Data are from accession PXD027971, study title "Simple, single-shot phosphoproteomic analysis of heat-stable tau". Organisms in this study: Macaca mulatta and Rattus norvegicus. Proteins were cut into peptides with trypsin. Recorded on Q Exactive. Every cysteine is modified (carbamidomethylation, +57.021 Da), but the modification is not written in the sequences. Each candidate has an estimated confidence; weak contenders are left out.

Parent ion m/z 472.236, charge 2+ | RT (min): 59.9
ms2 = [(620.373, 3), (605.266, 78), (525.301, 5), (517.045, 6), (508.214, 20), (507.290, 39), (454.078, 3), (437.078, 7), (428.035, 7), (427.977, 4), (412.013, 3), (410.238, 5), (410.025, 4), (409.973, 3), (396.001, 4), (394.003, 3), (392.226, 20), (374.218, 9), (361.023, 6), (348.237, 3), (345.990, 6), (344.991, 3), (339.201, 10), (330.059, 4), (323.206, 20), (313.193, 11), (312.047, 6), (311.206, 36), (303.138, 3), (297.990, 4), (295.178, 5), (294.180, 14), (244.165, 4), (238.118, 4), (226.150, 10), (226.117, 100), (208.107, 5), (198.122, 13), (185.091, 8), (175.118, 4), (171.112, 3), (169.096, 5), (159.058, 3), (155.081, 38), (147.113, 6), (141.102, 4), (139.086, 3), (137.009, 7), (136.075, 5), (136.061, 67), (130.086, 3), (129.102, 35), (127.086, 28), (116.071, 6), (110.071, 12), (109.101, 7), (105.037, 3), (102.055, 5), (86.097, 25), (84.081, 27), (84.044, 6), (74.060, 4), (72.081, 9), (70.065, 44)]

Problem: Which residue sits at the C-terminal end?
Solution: P = proline.

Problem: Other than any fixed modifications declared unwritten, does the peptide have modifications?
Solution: Yes. The peptide carries the following: phosphorylation on S8.

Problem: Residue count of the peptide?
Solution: Residue count: 9.

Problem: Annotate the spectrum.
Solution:
m/z 116.07: y1
m/z 508.21: y4
m/z 605.27: y5
m/z 303.14: y5^2
m/z 155.08: b2
m/z 226.12: b3
m/z 339.20: b4
m/z 185.09: y2-H3PO4
m/z 410.24: y4-H3PO4
m/z 507.29: y5-H3PO4
m/z 620.37: y6-H3PO4
m/z 208.11: b3-H2O
m/z 127.09: a2
m/z 198.12: a3
m/z 311.21: a4
m/z 141.10: internal PA-CO
m/z 169.10: internal PA
m/z 323.21: internal PPK
m/z 70.07: P immonium
m/z 84.08: K-NH3 immonium
m/z 86.10: L/I immonium

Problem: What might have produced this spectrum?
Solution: GPALPPKS[+79.9663]P
Chance of being right: 99%

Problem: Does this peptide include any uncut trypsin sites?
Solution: 1, C-terminal to K7.

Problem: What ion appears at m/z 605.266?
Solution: Peak m/z 605.266 -> y5: the last 5 residues (PPKSP), charge 1+.